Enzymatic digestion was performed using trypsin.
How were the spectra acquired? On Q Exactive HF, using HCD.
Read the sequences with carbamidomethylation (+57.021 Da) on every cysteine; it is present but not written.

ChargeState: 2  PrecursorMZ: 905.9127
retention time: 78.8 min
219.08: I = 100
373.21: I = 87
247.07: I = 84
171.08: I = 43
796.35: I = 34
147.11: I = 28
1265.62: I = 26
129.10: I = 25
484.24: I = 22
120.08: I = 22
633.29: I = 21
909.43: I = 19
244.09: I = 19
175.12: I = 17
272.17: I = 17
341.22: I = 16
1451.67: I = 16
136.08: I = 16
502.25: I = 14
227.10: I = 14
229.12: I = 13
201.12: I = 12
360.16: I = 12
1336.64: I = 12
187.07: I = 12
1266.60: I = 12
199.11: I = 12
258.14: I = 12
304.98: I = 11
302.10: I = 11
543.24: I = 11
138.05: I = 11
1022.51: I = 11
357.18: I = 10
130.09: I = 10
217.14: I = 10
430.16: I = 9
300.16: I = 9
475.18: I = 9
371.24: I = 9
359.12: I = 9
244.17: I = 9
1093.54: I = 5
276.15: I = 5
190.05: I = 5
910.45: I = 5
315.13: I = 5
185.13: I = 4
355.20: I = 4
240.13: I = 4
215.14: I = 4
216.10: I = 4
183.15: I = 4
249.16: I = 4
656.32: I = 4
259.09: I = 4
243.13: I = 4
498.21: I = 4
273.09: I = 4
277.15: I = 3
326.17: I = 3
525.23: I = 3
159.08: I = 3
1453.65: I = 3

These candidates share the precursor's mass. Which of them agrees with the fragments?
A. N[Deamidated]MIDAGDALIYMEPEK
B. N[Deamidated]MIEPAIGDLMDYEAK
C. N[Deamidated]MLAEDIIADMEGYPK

Choice A (N[Deamidated]MIDAGDALIYMEPEK). Matched b and y ions by option: 13 for A, 4 for B and 5 for C.

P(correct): 99%
Identified fragments: 147.11 = y1, 276.15 = y2, 373.21 = y3, 502.25 = y4, 633.29 = y5, 796.35 = y6, 909.43 = y7, 1022.51 = y8, 1336.64 = y12, 1451.67 = y13, 247.07 = b2, 360.16 = b3, 475.18 = b4, 129.10 = y1-H2O, 130.09 = y1-NH3, 258.14 = y2-H2O, 355.20 = y3-H2O, 484.24 = y4-H2O, 219.08 = a2, 159.08 = int(DA-CO), 185.13 = int(AL), 187.07 = int(DA), 199.11 = int(EP-CO), 201.12 = int(ID-CO), 227.10 = int(EP), 229.12 = int(ID), 244.09 = int(DAG), 249.16 = int(IY-CO), 277.15 = int(IY), 300.16 = int(IDA), 315.13 = int(AGDA), 357.18 = int(IDAG), 359.12 = int(DAGD), 136.08 = immonium Y